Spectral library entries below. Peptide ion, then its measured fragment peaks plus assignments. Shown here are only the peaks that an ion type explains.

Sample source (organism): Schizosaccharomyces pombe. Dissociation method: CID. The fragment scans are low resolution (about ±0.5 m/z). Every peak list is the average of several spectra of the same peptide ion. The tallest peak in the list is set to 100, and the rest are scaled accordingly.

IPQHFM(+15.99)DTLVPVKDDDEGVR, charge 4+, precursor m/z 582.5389
  460.30 / 10.2 [y4]
  467.40 / 4.3 [y8^2]
  493.80 / 10.5 [b8^2]
  550.10 / 17.2 [b9^2]
  565.50 / 79.2 [y10^2]
  615.00 / 21.1 [y11^2]
  671.50 / 11.3 [y12^2]
  689.00 / 11.8 [b12-18^2]
  722.00 / 4.4 [y13^2]
  739.10 / 100.0 [y19^3]
  770.20 / 8.3 [b6]
  779.50 / 4.9 [y14^2]
  805.30 / 6.7 [y7]
  986.50 / 4.6 [b8]
Est. probability: 99%

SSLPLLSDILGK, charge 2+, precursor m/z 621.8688
  204.10 / 2.9 [y2]
  270.20 / 15.9 [b3-18]
  288.20 / 2.6 [b3]
  317.20 / 3.6 [y3]
  478.40 / 70.2 [y9^2]
  480.20 / 2.9 [b5-18]
  498.30 / 2.7 [b5]
  535.00 / 30.9 [y10^2]
  545.30 / 6.9 [y5]
  593.30 / 9.1 [b6-18]
  611.40 / 11.9 [b6]
  612.70 / 12.5 [precursor-18^2]
  632.50 / 11.8 [y6]
  698.50 / 3.4 [b7]
  745.50 / 10.4 [y7]
  858.60 / 4.3 [y8]
  926.40 / 3.3 [b9]
  955.60 / 100.0 [y9]
  956.70 / 23.5 [y9 13C]
  1021.60 / 5.5 [b10-18]
  1022.70 / 2.2 [b10-18 13C]
  1039.60 / 7.9 [b10]
  1040.70 / 2.5 [b10 13C]
Est. probability: 99%